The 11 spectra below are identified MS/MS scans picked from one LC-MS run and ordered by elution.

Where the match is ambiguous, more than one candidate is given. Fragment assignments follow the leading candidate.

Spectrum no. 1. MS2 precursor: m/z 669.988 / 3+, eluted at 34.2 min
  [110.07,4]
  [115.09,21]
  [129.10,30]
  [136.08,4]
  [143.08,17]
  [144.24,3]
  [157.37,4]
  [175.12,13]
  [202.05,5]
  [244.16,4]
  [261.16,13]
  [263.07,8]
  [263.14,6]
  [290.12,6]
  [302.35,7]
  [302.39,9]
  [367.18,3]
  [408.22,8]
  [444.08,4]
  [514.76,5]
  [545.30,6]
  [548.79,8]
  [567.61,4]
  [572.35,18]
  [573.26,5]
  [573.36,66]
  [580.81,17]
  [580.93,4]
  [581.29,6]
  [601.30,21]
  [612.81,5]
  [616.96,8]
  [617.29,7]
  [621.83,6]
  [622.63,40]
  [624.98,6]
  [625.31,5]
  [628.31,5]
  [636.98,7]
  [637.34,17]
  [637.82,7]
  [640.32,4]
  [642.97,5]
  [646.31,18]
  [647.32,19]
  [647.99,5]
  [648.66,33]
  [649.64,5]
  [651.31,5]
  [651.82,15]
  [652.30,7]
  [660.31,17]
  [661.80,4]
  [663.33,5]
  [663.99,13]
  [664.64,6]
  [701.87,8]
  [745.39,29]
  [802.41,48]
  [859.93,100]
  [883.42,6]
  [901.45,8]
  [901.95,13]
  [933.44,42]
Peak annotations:
- y1, 175.12
- y5, 647.32
- y9(2+), 545.30
- y10(2+), 580.81
- y12(2+), 701.87
- y13(2+), 745.39
- y14(2+), 802.41
- y15(2+), 859.93
- y16(2+), 933.44
- y16(3+), 622.63
- y17(3+), 646.31
- b2, 143.08
- b3, 290.12
- y16-CH4SO(2+), 901.45
- a2, 115.09
- prec-CH4SO(3+), 648.66
- prec-H2O(3+), 663.99
- int M[Oxidation]D, 263.07
- y16-CH4SO(2+) M+1, 901.95
Putative peptide: AAM[Oxidation]DNSEIAGEKKSAQWR
Assignment confidence: 99%
Alternatives: none in contention
Elemental formula: C83H134N26O30S
Cleavages seen: 10 of 17
Measured neutral mass: 2006.942 Da

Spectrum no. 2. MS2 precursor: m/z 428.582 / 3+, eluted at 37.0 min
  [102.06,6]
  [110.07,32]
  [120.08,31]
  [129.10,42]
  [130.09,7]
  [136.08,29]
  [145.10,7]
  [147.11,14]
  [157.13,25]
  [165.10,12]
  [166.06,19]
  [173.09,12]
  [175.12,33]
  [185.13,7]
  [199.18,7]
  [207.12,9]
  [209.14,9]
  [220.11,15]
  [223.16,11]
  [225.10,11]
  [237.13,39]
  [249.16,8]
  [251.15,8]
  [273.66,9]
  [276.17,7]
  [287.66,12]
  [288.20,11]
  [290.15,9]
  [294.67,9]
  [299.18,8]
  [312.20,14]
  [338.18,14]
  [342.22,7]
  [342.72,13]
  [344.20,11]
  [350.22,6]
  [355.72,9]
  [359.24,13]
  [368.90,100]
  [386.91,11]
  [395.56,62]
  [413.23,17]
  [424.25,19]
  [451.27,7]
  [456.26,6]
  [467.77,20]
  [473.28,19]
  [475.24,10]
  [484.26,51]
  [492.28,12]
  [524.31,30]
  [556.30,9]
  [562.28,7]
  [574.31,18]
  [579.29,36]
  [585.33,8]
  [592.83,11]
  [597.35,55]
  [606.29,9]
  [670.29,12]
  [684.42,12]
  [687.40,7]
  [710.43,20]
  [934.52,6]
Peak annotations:
- y1, 175.12
- y2, 276.17
- y3, 413.23
- y3(2+), 207.12
- y4, 484.26
- y5, 597.35
- y5(2+), 299.18
- y6, 710.43
- y6(2+), 355.72
- y7(2+), 424.25
- y8, 934.52
- y8(2+), 467.77
- y9(2+), 524.31
- y10(2+), 592.83
- y10(3+), 395.56
- b2, 237.13
- b3, 350.22
- b5, 574.31
- b5(2+), 287.66
- b6, 687.40
- b6(2+), 344.20
- b5-H2O, 556.30
- a2, 209.14
- int HIS, 338.18
- int ISHL, 451.27
- int HISH, 475.24
- imm. H, 110.07
Putative peptide: VHISHLLAHTR
Assignment confidence: 99%
Alternatives: none in contention
Elemental formula: C57H94N20O14
Cleavages seen: 10 of 10
Measured neutral mass: 1282.724 Da

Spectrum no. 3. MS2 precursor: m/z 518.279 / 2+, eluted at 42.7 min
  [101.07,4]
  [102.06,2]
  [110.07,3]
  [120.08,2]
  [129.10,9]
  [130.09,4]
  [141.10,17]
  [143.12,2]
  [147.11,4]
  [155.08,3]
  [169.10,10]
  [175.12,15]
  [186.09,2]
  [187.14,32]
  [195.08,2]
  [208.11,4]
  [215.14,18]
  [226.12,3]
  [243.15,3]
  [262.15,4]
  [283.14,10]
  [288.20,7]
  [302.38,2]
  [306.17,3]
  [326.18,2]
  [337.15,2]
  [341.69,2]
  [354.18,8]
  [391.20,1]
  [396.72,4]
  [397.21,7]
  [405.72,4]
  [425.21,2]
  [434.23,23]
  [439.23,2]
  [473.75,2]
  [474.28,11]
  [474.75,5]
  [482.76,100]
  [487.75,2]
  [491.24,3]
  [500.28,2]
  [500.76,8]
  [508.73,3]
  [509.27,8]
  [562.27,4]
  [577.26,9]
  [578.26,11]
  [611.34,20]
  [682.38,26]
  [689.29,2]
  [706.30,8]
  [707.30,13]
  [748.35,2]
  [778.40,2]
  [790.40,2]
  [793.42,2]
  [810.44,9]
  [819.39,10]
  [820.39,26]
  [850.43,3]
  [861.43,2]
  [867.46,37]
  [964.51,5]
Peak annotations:
- y1, 175.12
- y2, 288.20
- y3, 474.28
- y4, 611.34
- y4(2+), 306.17
- y5, 682.38
- y5(2+), 341.69
- y6, 810.44
- y6(2+), 405.72
- y7, 867.46
- y7(2+), 434.23
- y8, 964.51
- y8(2+), 482.76
- b2, 169.10
- b3, 226.12
- b4, 354.18
- b5, 425.21
- b6, 562.27
- b7, 748.35
- b8, 861.43
- y6-NH3, 793.42
- y6-NH3(2+), 397.21
- y7-NH3, 850.43
- b3-H2O, 208.11
- b4-NH3, 337.15
- a2, 141.10
- a4, 326.18
- prec-H2O(2+), 509.27
- int PG, 155.08
- int GQ, 186.09
- int PGQ, 283.14
- int PGQAH, 491.24
- imm. Q, 101.07
- imm. H, 110.07
Putative peptide: APGQAHWLR
Assignment confidence: 99%
Alternatives: none in contention
Elemental formula: C47H70N16O11
Cleavages seen: 8 of 8
Measured neutral mass: 1034.543 Da

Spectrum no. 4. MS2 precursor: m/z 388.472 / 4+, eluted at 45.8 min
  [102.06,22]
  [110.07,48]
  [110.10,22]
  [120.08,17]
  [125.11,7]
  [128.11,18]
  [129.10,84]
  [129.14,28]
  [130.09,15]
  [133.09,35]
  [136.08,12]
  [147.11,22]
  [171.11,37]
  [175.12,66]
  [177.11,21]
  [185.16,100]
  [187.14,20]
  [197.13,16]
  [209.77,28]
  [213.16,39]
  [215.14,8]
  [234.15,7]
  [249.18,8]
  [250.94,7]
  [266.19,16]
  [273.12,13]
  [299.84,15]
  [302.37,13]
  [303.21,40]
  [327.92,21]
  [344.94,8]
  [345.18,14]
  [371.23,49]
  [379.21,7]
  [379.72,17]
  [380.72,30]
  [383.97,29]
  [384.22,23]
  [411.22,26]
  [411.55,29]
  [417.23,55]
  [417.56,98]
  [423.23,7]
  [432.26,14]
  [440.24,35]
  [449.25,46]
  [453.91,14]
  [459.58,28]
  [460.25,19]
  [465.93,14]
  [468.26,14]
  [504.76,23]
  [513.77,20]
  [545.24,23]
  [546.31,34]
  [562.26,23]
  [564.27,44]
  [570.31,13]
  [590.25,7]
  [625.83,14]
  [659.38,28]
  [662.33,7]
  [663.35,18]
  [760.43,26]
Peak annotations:
- y1, 175.12
- y2, 303.21
- y3, 432.26
- y4, 546.31
- y5, 659.38
- y6, 760.43
- y6(2+), 380.72
- y7(2+), 449.25
- y7(3+), 299.84
- y8(2+), 513.77
- y9(2+), 570.31
- y10(3+), 423.23
- y11(3+), 465.93
- y7-H2O(2+), 440.24
- y8-H2O(2+), 504.76
- y10-NH3(2+), 625.83
- b2-H2O, 266.19
- a1, 128.11
- prec-H2O(4+), 383.97
- prec-NH3(4+), 384.22
- imm. E, 102.06
- imm. H, 110.07
Putative peptide: [Acetyl]-LKQIEHTLNEKR
Assignment confidence: 99%
Alternatives: none in contention
Elemental formula: C67H115N21O21
Cleavages seen: 11 of 11
Measured neutral mass: 1549.859 Da

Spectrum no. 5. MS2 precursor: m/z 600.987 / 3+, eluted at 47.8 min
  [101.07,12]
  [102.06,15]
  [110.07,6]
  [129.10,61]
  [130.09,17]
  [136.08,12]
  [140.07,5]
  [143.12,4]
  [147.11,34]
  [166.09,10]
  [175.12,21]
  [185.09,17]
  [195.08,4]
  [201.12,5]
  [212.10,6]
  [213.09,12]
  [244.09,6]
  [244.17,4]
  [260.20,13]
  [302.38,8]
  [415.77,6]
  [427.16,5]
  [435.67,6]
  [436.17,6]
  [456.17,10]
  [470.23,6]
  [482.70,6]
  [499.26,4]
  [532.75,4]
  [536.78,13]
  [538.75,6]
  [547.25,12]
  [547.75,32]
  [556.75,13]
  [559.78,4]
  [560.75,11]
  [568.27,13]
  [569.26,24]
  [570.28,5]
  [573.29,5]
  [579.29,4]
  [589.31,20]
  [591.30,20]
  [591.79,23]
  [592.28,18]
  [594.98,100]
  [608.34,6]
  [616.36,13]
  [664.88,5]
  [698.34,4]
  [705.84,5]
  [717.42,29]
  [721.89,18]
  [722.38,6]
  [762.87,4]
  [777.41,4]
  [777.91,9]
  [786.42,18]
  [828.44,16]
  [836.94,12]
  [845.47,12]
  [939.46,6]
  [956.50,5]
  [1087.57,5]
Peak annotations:
- y1, 147.11
- y2, 260.20
- y4(2+), 244.17
- y5, 616.36
- y6, 717.42
- y7, 845.47
- y9, 1087.57
- y10(2+), 608.34
- y11(2+), 664.88
- y12(2+), 721.89
- y13(2+), 786.42
- y14(2+), 836.94
- b7, 828.44
- b8, 956.50
- y1-H2O, 129.10
- y1-NH3, 130.09
- y13-H2O(2+), 777.41
- y13-NH3(2+), 777.91
- b2-H2O, 212.10
- b2-NH3, 213.09
- b4-NH3, 456.17
- b5-H2O, 568.27
- b5-NH3, 569.26
- b8-NH3, 939.46
- b8-NH3(2+), 470.23
- b12-H2O(2+), 705.84
- b13-NH3(2+), 762.87
- a1, 101.07
- prec-H2O(3+), 594.98
- int EN, 244.09
- int KNQQ, 499.26
- imm. E, 102.06
Putative peptide: QTENLKNQQTENLLK
Assignment confidence: 99%
Alternatives: none in contention
Elemental formula: C75H129N23O28
Cleavages seen: 13 of 14
Measured neutral mass: 1799.939 Da

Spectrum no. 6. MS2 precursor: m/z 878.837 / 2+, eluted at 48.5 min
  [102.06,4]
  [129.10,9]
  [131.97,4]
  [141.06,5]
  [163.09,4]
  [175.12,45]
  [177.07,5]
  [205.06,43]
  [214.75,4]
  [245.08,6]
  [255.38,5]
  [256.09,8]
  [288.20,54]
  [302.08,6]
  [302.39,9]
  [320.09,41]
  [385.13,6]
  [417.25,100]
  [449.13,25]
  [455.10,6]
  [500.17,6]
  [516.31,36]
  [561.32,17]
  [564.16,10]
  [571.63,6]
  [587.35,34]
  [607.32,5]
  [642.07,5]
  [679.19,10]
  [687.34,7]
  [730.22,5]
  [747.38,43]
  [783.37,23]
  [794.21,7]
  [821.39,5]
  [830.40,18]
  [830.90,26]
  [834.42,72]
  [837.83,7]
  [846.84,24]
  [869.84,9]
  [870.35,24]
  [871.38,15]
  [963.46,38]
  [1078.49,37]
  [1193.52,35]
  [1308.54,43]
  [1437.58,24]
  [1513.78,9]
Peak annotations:
- y1, 175.12
- y2, 288.20
- y3, 417.25
- y4, 516.31
- y5, 587.35
- y6, 747.38
- y7, 834.42
- y8, 963.46
- y9, 1078.49
- y10, 1193.52
- y11, 1308.54
- y12, 1437.58
- b2, 205.06
- b3, 320.09
- b4, 449.13
- b5, 564.16
- b6, 679.19
- b7, 794.21
- b3-CH4SO, 256.09
- b3-H2O, 302.08
- b4-CH4SO, 385.13
- b5-CH4SO, 500.17
- b7-CH4SO, 730.22
- a2, 177.07
- prec-CH4SO(2+), 846.84
- prec-H2O(2+), 869.84
- int DE, 245.08
- imm. E, 102.06
Putative peptide: M[Oxidation]GDEDDDESC[Carbamidomethyl]AVELR
Assignment confidence: 99%
Alternatives: none in contention
Elemental formula: C66H105N19O33S2
Cleavages seen: 13 of 14
Measured neutral mass: 1755.659 Da

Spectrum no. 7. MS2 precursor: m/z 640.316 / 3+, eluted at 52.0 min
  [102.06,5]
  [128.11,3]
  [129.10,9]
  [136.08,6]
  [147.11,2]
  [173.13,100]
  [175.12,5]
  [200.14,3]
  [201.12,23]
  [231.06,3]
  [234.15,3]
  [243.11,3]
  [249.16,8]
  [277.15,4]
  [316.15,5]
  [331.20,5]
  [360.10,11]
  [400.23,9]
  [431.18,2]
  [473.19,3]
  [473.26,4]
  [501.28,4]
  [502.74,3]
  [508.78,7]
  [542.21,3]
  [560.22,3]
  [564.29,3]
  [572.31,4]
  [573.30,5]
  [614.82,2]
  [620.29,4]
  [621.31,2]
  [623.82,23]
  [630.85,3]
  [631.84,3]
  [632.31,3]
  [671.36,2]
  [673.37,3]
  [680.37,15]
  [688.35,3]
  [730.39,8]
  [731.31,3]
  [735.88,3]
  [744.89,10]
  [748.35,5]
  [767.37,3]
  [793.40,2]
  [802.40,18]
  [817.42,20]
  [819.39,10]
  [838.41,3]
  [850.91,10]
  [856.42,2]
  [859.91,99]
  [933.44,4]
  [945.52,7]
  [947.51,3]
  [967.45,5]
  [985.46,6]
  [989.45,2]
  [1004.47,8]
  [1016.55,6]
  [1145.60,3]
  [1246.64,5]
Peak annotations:
- y1, 175.12
- y3, 400.23
- y4, 501.28
- y5, 572.31
- y7, 730.39
- y8, 817.42
- y9, 945.52
- y9(2+), 473.26
- y10, 1016.55
- y10(2+), 508.78
- y11, 1145.60
- y11(2+), 573.30
- y12, 1246.64
- y12(2+), 623.82
- y13(2+), 680.37
- y14(2+), 744.89
- y15(2+), 802.40
- y16(2+), 859.91
- b2, 201.12
- b3, 316.15
- b4, 431.18
- b5, 560.22
- y11-H2O(2+), 564.29
- y12-H2O(2+), 614.82
- y13-H2O(2+), 671.36
- y14-H2O(2+), 735.88
- y15-H2O(2+), 793.40
- y16-H2O(2+), 850.91
- b5-H2O, 542.21
- a2, 173.13
- int AK, 200.14
- int DD, 231.06
- int DDE, 360.10
- int IDDE, 473.19
- imm. E, 102.06
Putative peptide: SIDDEITEAKSGTATPQR
Assignment confidence: 99%
Alternatives: none in contention
Elemental formula: C78H131N23O33
Cleavages seen: 14 of 17
Measured neutral mass: 1917.926 Da

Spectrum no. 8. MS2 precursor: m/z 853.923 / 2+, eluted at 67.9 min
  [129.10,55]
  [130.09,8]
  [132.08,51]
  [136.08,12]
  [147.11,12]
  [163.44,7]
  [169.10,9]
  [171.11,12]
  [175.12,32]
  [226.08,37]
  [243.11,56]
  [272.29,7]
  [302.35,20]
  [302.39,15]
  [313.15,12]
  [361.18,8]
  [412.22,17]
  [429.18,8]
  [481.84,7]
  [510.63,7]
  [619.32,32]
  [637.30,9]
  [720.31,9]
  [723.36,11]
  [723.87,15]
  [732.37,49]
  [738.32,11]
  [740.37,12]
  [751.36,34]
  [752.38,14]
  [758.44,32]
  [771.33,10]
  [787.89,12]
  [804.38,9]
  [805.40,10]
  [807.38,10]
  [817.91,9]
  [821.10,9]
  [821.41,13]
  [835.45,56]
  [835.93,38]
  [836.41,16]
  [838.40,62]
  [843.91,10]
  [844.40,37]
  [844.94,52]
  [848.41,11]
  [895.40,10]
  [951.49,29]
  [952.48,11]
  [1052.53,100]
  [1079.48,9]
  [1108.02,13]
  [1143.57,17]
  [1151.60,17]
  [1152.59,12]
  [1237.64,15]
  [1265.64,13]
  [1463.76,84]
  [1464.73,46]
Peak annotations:
- y1, 175.12
- y7, 751.36
- y8, 838.40
- y9, 951.49
- y10, 1052.53
- y11, 1151.60
- y12, 1265.64
- y14, 1463.76
- y14(2+), 732.37
- b2, 243.11
- y14-H2O(2+), 723.36
- y14-NH3(2+), 723.87
- y15-NH3(2+), 787.89
- b2-NH3, 226.08
- b6-NH3, 637.30
- int VA, 171.11
- int PTN, 313.15
- int PTNV, 412.22
Putative peptide: NQPTNVTLSSGFVADR as its M+1 isotope
Assignment confidence: 85%
Alternatives: none in contention
Elemental formula: C72H116N22O26
Cleavages seen: 8 of 15
Measured neutral mass: 1705.831 Da (M+1 peak)

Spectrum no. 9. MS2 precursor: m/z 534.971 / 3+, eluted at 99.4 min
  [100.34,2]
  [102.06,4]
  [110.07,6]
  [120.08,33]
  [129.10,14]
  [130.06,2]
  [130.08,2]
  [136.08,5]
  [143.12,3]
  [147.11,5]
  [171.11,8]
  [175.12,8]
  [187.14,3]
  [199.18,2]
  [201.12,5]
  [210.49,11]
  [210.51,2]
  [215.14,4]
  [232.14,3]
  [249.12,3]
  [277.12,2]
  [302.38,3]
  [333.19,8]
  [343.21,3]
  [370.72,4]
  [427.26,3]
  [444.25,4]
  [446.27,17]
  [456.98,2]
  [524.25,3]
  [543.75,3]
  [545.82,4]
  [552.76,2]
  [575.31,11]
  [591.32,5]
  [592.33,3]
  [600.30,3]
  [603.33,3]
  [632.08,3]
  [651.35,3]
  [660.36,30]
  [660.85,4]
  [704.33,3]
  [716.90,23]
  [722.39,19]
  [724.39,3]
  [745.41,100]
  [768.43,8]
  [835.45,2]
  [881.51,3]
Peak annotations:
- y1, 175.12
- y2, 232.14
- y3, 333.19
- y4, 446.27
- y5, 575.31
- y6, 722.39
- y7, 835.45
- y9(2+), 545.82
- y10(2+), 603.33
- y11(2+), 660.36
- y12(2+), 716.90
- y13(2+), 745.41
- b2, 171.11
- b7, 768.43
- b8, 881.51
- b6-H2O, 651.35
- a2, 143.12
- int LT-CO, 187.14
- int LT, 215.14
- int FE-CO, 249.12
- int FE, 277.12
- imm. E, 102.06
- imm. F, 120.08
Putative peptide: LGLNDRVLFELTGR
Assignment confidence: 99%
Alternatives: none in contention
Elemental formula: C71H119N21O21
Cleavages seen: 12 of 13
Measured neutral mass: 1601.891 Da

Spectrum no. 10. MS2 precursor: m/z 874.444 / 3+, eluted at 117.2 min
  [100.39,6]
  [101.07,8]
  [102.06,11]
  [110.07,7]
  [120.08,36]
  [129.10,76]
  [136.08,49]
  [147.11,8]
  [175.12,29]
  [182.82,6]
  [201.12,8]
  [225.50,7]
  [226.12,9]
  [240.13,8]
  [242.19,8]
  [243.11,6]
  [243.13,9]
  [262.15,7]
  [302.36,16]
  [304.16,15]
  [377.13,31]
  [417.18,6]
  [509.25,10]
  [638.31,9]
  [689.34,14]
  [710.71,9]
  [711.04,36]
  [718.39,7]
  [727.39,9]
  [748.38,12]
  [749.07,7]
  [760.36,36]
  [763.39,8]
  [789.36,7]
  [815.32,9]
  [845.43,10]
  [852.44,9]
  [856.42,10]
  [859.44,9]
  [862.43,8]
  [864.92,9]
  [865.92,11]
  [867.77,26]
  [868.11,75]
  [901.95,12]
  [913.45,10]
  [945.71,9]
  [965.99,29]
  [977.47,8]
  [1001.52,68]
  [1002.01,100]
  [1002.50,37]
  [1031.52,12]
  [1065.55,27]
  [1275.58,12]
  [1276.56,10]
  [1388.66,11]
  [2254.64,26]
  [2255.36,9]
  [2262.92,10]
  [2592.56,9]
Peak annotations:
- y1, 175.12
- y2, 304.16
- y6, 760.36
- y8(2+), 509.25
- y10, 1275.58
- y11, 1388.66
- y14(2+), 845.43
- y15(2+), 901.95
- y16(2+), 965.99
- y18(2+), 1065.55
- prec-H2O(3+), 868.11
- imm. Q, 101.07
- imm. E, 102.06
- imm. F, 120.08
Putative peptide: FTELKAQLSTILEEEKAQQEER as its M+1 isotope
Assignment confidence: 85%
Alternatives: none in contention
Elemental formula: C113H186N30O41
Cleavages seen: 10 of 21
Measured neutral mass: 2620.310 Da (M+1 peak)

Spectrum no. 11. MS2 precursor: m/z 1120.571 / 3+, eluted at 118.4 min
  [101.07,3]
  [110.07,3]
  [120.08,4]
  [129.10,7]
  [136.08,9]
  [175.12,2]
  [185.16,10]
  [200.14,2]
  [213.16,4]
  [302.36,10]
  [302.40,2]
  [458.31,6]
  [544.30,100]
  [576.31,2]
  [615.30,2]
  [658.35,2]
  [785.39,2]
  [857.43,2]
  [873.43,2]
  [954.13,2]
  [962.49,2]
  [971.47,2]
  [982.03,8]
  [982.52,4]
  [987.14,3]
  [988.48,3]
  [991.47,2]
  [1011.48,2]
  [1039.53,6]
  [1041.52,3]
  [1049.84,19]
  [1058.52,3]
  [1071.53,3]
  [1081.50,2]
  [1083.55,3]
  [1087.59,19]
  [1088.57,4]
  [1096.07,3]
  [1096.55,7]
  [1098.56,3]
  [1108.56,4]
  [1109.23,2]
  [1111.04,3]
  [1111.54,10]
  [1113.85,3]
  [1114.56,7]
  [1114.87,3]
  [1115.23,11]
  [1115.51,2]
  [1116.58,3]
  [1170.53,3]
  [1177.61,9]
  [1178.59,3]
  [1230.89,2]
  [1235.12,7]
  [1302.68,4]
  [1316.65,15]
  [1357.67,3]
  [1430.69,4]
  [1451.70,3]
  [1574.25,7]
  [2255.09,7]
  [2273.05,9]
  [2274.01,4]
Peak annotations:
- y1, 175.12
- y4, 458.31
- y9, 1087.59
- y9(2+), 544.30
- y11(2+), 658.35
- y16(2+), 982.03
- y17(2+), 1039.53
- y18(2+), 1096.07
- y19(2+), 1177.61
- y20(2+), 1235.12
- y21(2+), 1316.65
- y23(2+), 1430.69
- y26(2+), 1574.25
- y26(3+), 1049.84
- b2, 213.16
- b6, 615.30
- b19, 2273.05
- b24(2+), 1451.70
- b8-H2O, 873.43
- b19-H2O, 2255.09
- a2, 185.16
- prec-H2O(3+), 1114.56
- prec-NH3(3+), 1114.87
- imm. F, 120.08
- imm. Y, 136.08
Putative peptide: VLGTEDLYDYIDKYNIELDPRFNDILGR
Assignment confidence: 90%
Alternatives: none in contention
Elemental formula: C152H231N37O49
Cleavages seen: 13 of 27
Measured neutral mass: 3358.691 Da

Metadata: The sample under study is from Homo sapiens. Sample details: material: cultured breast cancer cells; fraction: 01. The protease used was trypsin. Fragmentation: HCD.